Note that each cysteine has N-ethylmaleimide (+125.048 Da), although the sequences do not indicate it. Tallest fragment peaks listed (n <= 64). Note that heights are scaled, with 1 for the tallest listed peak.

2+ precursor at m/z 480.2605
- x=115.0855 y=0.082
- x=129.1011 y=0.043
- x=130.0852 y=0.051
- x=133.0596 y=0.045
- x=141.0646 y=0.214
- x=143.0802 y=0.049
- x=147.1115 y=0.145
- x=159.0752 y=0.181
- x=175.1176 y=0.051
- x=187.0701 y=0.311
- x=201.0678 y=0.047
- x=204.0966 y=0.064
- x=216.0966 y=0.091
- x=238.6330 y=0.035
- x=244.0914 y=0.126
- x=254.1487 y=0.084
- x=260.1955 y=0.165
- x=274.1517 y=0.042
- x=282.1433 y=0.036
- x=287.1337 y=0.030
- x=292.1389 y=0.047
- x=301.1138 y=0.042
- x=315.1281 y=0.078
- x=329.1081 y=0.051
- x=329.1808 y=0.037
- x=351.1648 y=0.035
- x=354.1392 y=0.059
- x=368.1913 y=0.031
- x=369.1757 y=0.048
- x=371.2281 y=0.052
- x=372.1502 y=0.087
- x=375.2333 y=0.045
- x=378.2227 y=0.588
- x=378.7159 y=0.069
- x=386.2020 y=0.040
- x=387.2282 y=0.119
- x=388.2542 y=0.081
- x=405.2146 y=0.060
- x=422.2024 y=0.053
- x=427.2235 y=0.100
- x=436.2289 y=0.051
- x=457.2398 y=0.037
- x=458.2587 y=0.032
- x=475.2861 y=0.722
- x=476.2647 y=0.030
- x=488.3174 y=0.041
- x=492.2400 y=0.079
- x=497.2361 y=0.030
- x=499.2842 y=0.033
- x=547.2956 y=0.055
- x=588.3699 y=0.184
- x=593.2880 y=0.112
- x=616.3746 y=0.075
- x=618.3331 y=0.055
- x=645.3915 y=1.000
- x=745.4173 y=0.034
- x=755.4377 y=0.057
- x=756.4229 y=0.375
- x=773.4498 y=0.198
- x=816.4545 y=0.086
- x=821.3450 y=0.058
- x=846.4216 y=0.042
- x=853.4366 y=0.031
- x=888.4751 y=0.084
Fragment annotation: {"129.1011": "y1-H2O", "130.0852": "y1-NH3", "147.1115": "y1", "159.0752": "a2", "187.0701": "b2", "216.0966": "internal SQ", "244.0914": "internal DQ", "260.1955": "y2", "287.1337": "a3", "301.1138": "internal DQG", "315.1281": "b3", "329.1808": "internal ISQ", "354.1392": "b4-H2O", "371.2281": "y3-NH3", "372.1502": "b4", "378.2227": "y7-H2O 2+", "378.7159": "y7-NH3 2+", "386.2020": "internal QGIS", "387.2282": "y7 2+", "388.2542": "y3", "436.2289": "y8-NH3 2+", "458.2587": "y4-NH3", "475.2861": "y4", "588.3699": "y5", "645.3915": "y6", "755.4377": "y7-H2O", "756.4229": "y7-NH3", "773.4498": "y7", "888.4751": "y8"}
Candidate: ADQGISQLK (prob. 99%)
Theoretical neutral mass: 958.5084 Da | Share of listed intensity explained: 72% | Cleavages seen: 8 of 8 | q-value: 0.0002 | Neutral mass: 958.506 Da | Residues the ladder does not order: none

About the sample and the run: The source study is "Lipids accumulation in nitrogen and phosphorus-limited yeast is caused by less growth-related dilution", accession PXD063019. Species in the dataset: Yarrowia lipolytica and Rhodotorula toruloides. The sample: strain: IFO0880; material: cells; method: label-free data-dependent acquisition, Orbitrap Fusion Lumos. Digest: trypsin. Fragment ions were generated by HCD.